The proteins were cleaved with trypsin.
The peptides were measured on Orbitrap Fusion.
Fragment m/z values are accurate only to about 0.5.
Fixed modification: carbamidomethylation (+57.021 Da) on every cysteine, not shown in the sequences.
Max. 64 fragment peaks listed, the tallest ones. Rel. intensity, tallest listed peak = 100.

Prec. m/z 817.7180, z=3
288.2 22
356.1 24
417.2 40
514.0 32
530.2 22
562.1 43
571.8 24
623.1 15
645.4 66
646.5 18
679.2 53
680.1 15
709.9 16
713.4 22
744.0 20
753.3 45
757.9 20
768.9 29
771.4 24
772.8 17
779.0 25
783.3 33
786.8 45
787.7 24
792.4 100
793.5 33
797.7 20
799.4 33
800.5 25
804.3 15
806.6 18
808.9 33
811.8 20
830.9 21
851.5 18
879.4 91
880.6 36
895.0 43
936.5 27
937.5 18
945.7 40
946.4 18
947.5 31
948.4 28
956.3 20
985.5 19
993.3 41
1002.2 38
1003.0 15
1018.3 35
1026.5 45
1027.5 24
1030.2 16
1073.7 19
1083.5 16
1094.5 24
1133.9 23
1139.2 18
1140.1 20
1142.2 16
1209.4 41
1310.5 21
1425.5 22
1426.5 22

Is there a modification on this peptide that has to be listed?
No, nothing to report.

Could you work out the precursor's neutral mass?
Taking the proton mass 1.00728 off the m/z and then multiplying by 3 gives 2450.132 Da.

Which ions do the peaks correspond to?
ion	m/z
y2	288.2
y3	417.2
y4	530.2
y5	645.4
y6	792.4
y7	879.4
y8	1026.5
y8^2	514.0
y11^2	679.2
y12^2	753.3
y16^2	945.7
y17^2	1002.2
b9	947.5
b10	1094.5
b11	1209.4
b12	1310.5
b13	1425.5
b13^2	713.4
b14^2	786.8
b18^2	1018.3
b20^2	1139.2
y12-H2O^2	744.0
y16-H2O^2	936.5
b16-H2O^2	895.0
precursor-H2O^3	811.8
y5 iso1	646.5
y6 iso1	793.5
y7 iso1	880.6
y8 iso1	1027.5
b13 iso1	1426.5

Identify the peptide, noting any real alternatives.
DYGLLGDNVFDTDFSFDLEIR (99%)

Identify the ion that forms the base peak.
m/z 792.4 is identified as y6, representing the last 6 residues (FDLEIR), charge 1+.